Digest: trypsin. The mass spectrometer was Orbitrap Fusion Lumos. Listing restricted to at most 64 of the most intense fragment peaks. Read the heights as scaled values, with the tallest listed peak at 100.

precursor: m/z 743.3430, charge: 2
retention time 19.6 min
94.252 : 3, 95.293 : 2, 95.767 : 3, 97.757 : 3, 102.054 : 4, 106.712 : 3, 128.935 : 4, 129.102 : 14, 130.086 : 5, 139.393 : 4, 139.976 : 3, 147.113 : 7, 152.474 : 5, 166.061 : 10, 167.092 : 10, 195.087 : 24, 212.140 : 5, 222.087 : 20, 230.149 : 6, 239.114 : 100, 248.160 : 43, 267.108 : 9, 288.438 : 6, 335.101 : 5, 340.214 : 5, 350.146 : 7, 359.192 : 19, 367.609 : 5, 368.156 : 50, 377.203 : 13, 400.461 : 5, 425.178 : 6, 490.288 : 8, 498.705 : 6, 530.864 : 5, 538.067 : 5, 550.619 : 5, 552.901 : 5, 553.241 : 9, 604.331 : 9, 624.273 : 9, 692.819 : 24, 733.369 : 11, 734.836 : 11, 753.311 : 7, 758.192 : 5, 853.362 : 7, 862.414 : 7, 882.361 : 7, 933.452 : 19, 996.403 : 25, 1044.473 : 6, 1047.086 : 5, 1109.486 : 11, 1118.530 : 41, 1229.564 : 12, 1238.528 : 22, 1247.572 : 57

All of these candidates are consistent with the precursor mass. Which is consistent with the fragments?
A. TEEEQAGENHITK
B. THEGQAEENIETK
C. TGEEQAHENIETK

Option B.

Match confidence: near certain
Peak identities:
m/z 102.05: Imm-E
m/z 129.10: y1-H2O
m/z 130.09: y1-NH3
m/z 147.11: y1
m/z 230.15: y2-H2O
m/z 239.11: b2
m/z 248.16: y2
m/z 267.11: internal HE
m/z 350.15: b3-H2O
m/z 359.19: y3-H2O
m/z 368.16: b3
m/z 377.20: y3
m/z 425.18: b4
m/z 490.29: y4
m/z 498.71: b9^2+
m/z 553.24: b5
m/z 604.33: y5
m/z 624.27: b6
m/z 692.82: y12^2+
m/z 733.37: y6
m/z 734.84: p-NH3^2+
m/z 753.31: b7
m/z 862.41: y7
m/z 882.36: b8
m/z 933.45: y8
m/z 996.40: b9
m/z 1044.47: y9-NH3
m/z 1109.49: b10
m/z 1118.53: y10
m/z 1229.56: y11-H2O
m/z 1238.53: b11
m/z 1247.57: y11